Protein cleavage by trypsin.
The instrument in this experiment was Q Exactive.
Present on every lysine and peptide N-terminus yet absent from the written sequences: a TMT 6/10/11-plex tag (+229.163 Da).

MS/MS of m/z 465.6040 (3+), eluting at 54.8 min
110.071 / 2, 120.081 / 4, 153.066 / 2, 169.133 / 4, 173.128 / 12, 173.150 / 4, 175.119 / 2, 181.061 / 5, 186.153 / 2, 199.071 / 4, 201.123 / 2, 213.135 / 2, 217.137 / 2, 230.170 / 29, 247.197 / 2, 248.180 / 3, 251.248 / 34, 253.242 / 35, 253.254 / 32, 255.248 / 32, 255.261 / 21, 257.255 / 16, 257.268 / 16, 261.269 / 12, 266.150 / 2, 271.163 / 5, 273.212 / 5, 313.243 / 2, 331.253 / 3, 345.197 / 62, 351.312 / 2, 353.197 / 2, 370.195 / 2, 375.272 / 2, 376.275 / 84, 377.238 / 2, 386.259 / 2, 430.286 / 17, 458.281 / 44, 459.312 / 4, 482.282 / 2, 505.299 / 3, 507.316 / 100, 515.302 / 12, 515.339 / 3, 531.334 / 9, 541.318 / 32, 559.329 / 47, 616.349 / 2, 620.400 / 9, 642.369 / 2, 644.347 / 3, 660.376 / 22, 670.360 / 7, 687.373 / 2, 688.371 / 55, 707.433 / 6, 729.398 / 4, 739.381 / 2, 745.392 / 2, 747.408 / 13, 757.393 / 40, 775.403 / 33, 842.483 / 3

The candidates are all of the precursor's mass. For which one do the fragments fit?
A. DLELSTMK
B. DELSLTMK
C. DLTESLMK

(C)
Number of matched b and y ions: 4 for A, 3 for B and 9 for C.

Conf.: 0.99
What each peak is: 173.128: int(SL-CO), 201.123: int(SL), 230.170: intact tag, 345.197: b1+, 376.275: y1+, 430.286: a2+, 458.281: b2+, 507.316: y2+, 531.334: a3+, 541.318: b3-H2O+, 559.329: b3+, 620.400: y3+, 660.376: a4+, 670.360: b4-H2O+, 688.371: b4+, 707.433: y4+, 747.408: a5+, 757.393: b5-H2O+, 775.403: b5+